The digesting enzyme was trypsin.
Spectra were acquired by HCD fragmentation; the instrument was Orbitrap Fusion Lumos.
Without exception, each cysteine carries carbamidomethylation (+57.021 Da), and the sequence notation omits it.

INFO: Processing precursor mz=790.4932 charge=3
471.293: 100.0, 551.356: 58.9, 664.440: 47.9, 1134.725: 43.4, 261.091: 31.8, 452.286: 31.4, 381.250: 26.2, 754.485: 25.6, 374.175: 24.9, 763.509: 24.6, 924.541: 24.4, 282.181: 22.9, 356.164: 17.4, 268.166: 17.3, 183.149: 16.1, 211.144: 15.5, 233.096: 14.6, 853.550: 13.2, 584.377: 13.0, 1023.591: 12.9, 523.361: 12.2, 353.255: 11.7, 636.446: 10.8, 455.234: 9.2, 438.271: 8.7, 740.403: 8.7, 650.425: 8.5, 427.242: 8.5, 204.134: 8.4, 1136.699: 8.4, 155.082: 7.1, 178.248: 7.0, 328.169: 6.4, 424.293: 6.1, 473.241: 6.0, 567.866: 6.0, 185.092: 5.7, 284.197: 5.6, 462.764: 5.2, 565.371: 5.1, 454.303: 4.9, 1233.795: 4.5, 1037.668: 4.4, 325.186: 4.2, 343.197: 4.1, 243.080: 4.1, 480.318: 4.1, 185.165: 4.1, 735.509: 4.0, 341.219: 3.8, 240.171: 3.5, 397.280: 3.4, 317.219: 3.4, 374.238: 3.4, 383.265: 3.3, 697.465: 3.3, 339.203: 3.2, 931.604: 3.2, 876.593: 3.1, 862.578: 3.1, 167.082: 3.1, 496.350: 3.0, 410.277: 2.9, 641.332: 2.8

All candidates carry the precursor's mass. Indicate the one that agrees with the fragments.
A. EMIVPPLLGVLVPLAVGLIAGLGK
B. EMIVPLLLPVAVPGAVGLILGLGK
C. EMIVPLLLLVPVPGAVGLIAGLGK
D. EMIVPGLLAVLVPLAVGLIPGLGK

Answer: D
The b and y ion matches total 6 for A, 6 for B, 6 for C and 17 for D.

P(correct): 0.99
Matched peaks: 155.082 -> internal-PG | 183.149 -> internal-PL-CO | 204.134 -> y2 | 211.144 -> internal-PL | 233.096 -> a2 | 243.080 -> b2-H2O | 261.091 -> b2 | 268.166 -> internal-PGL | 282.181 -> internal-PLA | 284.197 -> internal-GLL | 317.219 -> y3 | 325.186 -> internal-PGLG | 341.219 -> internal-LAVG | 356.164 -> b3-H2O | 374.175 -> b3 | 374.238 -> y4 | 381.250 -> internal-PGLL | 383.265 -> internal-AVLV | 397.280 -> internal-LLAV | 438.271 -> internal-PLAVG | 452.286 -> internal-PGLLA | 455.234 -> b4-H2O | 471.293 -> y5 | 473.241 -> b4 | 551.356 -> internal-PGLLAV | 567.866 -> y12²⁺ | 584.377 -> y6 | 697.465 -> y7 | 740.403 -> b7 | 754.485 -> y8 | 853.550 -> y9 | 1023.591 -> b10 | 1037.668 -> y11 | 1134.725 -> y12 | 1233.795 -> y13